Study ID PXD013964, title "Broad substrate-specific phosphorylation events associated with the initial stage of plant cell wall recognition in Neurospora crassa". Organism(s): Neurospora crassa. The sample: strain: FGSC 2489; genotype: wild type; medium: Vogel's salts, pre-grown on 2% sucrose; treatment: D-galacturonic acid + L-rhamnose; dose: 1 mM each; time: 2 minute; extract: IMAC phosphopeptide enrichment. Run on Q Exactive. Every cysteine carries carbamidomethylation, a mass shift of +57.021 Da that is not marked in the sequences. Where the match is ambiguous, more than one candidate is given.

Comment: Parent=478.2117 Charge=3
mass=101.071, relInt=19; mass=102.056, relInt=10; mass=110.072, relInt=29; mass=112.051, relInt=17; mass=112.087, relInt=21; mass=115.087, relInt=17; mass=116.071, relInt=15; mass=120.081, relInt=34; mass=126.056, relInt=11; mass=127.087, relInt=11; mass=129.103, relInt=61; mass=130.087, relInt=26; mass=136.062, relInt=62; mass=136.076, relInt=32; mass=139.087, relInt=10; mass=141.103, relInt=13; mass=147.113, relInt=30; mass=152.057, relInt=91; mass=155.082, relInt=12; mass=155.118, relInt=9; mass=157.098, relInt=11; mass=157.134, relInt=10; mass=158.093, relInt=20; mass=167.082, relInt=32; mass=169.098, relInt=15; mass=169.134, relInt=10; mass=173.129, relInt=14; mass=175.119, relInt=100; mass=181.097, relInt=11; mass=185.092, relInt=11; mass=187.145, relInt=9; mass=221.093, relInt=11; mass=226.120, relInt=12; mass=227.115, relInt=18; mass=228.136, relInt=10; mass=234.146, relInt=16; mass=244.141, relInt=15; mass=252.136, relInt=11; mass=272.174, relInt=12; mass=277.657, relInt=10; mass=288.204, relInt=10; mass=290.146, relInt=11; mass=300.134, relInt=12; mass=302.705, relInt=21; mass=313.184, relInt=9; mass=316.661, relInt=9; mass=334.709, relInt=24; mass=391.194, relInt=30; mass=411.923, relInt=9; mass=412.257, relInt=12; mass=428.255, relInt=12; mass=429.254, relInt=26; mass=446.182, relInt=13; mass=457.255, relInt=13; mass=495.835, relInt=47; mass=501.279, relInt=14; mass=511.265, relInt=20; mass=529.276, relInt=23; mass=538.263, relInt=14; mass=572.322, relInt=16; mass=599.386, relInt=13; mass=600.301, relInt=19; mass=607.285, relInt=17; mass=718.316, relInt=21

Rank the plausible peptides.
  SRPSTAQS(ph)FTDR (prob. 0.99)

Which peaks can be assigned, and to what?
  175.119 y1
  120.081 imm. F
  391.194 y3
  529.276 b5
  112.087 imm. R-NH3
  511.265 b5-H2O
  158.093 y1-NH3
  101.071 imm. Q
  227.115 b2-NH3
  607.285 y5-H3PO4
  244.141 b2
  538.263 y4
  501.279 a5
  290.146 y2

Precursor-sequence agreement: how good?
Since the calculated m/z is 478.2121, the error works out to -0.8 ppm.